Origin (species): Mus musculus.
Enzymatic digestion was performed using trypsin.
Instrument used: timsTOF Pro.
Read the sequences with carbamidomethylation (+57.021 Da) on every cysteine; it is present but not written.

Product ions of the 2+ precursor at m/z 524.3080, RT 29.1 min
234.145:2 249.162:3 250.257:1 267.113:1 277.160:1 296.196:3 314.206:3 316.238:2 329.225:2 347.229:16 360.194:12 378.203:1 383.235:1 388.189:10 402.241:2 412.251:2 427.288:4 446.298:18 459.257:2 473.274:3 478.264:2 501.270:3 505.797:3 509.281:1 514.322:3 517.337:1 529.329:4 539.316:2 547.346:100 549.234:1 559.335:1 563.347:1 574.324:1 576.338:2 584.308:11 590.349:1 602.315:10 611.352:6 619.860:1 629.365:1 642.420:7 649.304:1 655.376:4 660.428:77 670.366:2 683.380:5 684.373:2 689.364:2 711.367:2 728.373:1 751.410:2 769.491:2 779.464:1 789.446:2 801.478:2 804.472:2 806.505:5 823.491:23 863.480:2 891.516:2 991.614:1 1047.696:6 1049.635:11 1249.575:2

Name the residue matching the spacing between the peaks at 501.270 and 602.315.
A gap of 101.045 fits threonine (T), residue mass 101.048.

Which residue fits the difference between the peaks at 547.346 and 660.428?
Gap: 113.082 | Match: leucine or isoleucine (L/I) | Residue mass: 113.084

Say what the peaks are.
234.145 y2
347.229 y3
446.298 y4
547.346 y5
660.428 y6
823.491 y7
412.251 y7++
388.189 b3
501.270 b4
602.315 b5
529.329 y5-H2O
642.420 y6-H2O
584.308 b5-H2O
683.380 b6-H2O
360.194 a3
473.274 a4
574.324 a5
296.196 internal LTV-H2O
314.206 internal LTV
378.203 internal YLT

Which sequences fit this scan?
- [-17.0265]-QLYLTVLSK (prob. 0.99)

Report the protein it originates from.
Exportin-1 (Xpo1, Q6P5F9), residues 407 to 415.

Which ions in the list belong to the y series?
y2, y3, y4, y5, y6 and y7.